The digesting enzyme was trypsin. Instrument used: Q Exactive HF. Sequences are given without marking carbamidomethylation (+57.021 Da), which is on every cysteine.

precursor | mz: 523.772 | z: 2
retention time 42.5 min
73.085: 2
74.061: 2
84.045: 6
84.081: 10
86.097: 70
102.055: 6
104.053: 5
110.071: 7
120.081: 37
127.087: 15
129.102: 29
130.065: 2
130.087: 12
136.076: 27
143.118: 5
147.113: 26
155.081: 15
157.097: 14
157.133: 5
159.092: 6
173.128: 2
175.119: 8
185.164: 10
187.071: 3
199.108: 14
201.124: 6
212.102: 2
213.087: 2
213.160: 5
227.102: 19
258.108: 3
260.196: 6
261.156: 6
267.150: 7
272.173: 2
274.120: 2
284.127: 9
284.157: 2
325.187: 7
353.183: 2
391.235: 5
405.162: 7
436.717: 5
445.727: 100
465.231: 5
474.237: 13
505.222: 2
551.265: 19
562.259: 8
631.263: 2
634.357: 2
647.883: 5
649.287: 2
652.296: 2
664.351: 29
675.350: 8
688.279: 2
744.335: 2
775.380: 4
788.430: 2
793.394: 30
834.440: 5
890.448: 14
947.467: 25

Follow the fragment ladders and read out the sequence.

The precursor at m/z 523.772 with charge 2+ has a neutral mass of 1045.529 Da.

y ions: C-terminus first, starting mass water plus a proton (19.018):
y1 147.113: +128.095 = K
y2 260.196: +113.083 = L/I
y3 391.235: +131.039 = M
y4 551.265: +160.030 = C(+57.02)
y5 664.351: +113.086 = L/I
y6 793.394: +129.043 = E
y7 890.448: +97.054 = P
y8 947.467: +57.019 = G
Last y ion to whole peptide (MH+): 99.07 = V

Assigned peptide VGPEICMLK, theoretical mass 1045.530 Da. Telling L from I takes more than these masses.

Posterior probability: 0.99
Explained peaks:
ion	m/z
immonium E-H2O	84.045
immonium K-NH3	84.081
immonium L/I	86.097
immonium E	102.055
immonium M	104.053
int. GP-CO	127.087
a2+	129.102
y1-NH3+	130.087
y1+	147.113
int. GP	155.081
b2+	157.097
int. PE-CO	199.108
int. PE	227.102
y2+	260.196
int. IC	274.120
y3+	391.235
int. ICM	405.162
y7-H2O++	436.717
y7++	445.727
y8-H2O++	465.231
y8++	474.237
y4+	551.265
y5+	664.351
int. PEICML	744.335
y6-H2O+	775.380
y6+	793.394
y7+	890.448
y8+	947.467